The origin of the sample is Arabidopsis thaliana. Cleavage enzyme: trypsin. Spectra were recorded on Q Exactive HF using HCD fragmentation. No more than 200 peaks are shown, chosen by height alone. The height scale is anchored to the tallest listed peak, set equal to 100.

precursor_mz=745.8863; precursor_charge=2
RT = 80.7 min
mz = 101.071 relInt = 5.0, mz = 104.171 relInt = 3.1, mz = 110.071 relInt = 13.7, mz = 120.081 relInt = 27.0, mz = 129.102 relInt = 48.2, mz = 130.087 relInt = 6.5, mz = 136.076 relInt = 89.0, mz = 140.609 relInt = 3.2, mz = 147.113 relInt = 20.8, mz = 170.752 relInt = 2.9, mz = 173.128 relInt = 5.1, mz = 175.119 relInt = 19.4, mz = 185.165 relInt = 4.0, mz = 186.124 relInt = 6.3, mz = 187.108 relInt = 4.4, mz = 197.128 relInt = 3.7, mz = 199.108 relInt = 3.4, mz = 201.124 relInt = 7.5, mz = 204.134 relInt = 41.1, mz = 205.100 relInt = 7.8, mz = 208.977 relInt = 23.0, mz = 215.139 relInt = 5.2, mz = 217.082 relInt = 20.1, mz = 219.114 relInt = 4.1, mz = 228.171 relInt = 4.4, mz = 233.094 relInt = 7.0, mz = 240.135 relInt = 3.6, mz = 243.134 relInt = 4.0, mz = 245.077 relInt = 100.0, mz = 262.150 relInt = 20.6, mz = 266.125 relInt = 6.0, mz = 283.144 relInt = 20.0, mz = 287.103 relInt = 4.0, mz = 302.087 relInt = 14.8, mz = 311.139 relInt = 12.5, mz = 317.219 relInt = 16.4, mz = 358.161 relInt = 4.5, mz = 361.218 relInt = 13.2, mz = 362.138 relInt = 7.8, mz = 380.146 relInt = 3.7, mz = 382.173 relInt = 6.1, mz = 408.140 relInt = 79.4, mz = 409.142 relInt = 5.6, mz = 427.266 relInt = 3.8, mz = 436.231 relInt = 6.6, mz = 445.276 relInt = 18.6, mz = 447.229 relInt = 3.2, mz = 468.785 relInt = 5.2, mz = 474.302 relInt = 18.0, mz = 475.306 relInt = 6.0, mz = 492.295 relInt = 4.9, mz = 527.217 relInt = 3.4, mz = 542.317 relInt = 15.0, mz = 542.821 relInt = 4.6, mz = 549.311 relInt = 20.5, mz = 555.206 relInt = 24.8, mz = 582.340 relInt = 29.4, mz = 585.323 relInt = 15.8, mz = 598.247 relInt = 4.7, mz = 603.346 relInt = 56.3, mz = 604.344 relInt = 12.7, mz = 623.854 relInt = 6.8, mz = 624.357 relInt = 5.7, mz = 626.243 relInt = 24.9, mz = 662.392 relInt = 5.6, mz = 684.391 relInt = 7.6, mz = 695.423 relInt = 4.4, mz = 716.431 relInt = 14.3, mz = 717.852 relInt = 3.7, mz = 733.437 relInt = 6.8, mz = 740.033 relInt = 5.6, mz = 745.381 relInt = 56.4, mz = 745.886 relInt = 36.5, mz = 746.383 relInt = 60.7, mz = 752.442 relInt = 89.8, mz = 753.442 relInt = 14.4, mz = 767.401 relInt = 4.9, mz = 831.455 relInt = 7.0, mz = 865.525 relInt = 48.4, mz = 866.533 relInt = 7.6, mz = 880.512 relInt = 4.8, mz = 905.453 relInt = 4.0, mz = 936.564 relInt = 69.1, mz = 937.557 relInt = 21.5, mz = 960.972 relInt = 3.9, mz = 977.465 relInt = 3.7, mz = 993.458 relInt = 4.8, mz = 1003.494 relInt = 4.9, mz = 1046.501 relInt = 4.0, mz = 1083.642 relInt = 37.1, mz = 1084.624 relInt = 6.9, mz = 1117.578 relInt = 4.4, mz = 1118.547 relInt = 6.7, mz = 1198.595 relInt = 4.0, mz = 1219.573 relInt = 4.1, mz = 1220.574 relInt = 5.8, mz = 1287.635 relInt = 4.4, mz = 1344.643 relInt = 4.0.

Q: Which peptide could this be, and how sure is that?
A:
#1 DEYFALGLHQIGK	very strong

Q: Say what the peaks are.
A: 147.113 y1, 204.134 y2, 317.219 y3, 445.276 y4, 582.340 y5, 695.423 y6, 752.442 y7, 865.525 y8, 936.564 y9, 468.785 y9^2+, 1083.642 y10, 542.317 y10^2+, 623.854 y11^2+, 245.077 b2, 408.140 b3, 555.206 b4, 626.243 b5, 1046.501 b9, 1287.635 b11, 1344.643 b12, 129.102 y1-18, 130.087 y1-17, 186.124 y2-18, 187.108 y2-17, 427.266 y4-18, 217.082 a2, 380.146 a3, 527.217 a4, 598.247 a5, 745.886 p^2+, 219.114 FA internal, 266.125 HQ internal, 283.144 YF-28 internal, 311.139 YF internal, 382.173 YFA internal, 436.231 GLHQ internal, 492.295 LHQI internal, 101.071 imm(Q), 110.071 imm(H), 120.081 imm(F), 136.076 imm(Y), 409.142 b3 13C, 542.821 y10^2+ 13C, 624.357 y11^2+ 13C, 746.383 p^2+ 13C, 753.442 y7 13C, 866.533 y8 13C

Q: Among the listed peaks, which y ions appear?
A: y1, y2, y3, y4, y5, y6, y7, y8, y9, y10 and y11.